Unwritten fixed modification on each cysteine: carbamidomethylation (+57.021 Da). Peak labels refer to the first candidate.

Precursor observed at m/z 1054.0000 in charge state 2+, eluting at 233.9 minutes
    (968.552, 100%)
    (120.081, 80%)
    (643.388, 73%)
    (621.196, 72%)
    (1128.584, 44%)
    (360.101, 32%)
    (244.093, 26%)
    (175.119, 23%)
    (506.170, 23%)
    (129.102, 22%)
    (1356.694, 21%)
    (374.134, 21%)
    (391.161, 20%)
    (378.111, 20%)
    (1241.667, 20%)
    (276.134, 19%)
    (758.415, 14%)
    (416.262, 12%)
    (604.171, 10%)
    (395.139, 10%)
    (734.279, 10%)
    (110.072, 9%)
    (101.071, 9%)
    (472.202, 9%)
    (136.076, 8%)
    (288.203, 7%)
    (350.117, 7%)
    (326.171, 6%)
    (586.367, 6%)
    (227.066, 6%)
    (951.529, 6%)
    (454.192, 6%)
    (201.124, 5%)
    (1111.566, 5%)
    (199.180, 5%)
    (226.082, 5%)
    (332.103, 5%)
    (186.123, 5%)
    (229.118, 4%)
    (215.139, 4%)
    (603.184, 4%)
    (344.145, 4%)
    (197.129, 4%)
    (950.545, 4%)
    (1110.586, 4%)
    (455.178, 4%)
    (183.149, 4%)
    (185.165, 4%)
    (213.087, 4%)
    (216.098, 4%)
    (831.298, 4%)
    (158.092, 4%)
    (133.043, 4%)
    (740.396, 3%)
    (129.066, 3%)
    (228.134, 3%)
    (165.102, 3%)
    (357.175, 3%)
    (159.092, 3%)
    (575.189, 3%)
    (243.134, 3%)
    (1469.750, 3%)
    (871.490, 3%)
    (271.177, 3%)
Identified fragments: [(175.119, "y1 +R"), (288.203, "y2 +L"), (416.262, "y3 +Q"), (586.367, "y5 +GI"), (643.388, "y6 +G"), (758.415, "y7 +D"), (968.552, "y9 +PL"), (1128.584, "y10 +C"), (1241.667, "y11 +L"), (1356.694, "y12 +D"), (395.139, "b3 +CSF"), (158.092, "y1-NH3"), (271.177, "y2-NH3"), (950.545, "y9-H2O"), (951.529, "y9-NH3"), (1111.566, "y10-NH3"), (506.170, "b4-NH3"), (621.196, "b5-NH3"), (734.279, "b6-NH3"), (133.043, "a1"), (201.124, "int. DL-CO"), (216.098, "int. QD-CO"), (228.134, "int. GGI"), (229.118, "int. DL"), (244.093, "int. QD"), (276.134, "int. FQ"), (326.171, "int. PLD"), (344.145, "int. DLD"), (357.175, "int. QDL"), (391.161, "int. FQD"), (472.202, "int. QDLD"), (101.071, "immonium Q"), (120.081, "immonium F")]
Candidate sequences:
- CSFQDLDLCPLDGGIQLR (0.99)
Elemental formula: C89H143N25O30S2; Calculated monoisotopic mass: 2105.9874 Da; Intensity explained: 75%; Cleavages seen: 11 of 17; From protein: Interleukin-1 beta (IL1B, P01584); Residues: 34-51; Taxon: Homo sapiens; Measured neutral mass: 2105.985 Da; Order not shown by the fragments: C1-F3, Q4-L6, P10-L11, G14-I15

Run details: The specimen is from Homo sapiens. The sample: material: peripheral blood mononuclear cells; treatment: inflammatory stimulation; extract: cytoplasmic protein fraction; method: Q Exactive, shotgun LC-MS/MS. Protease: trypsin. Fragmentation type: HCD.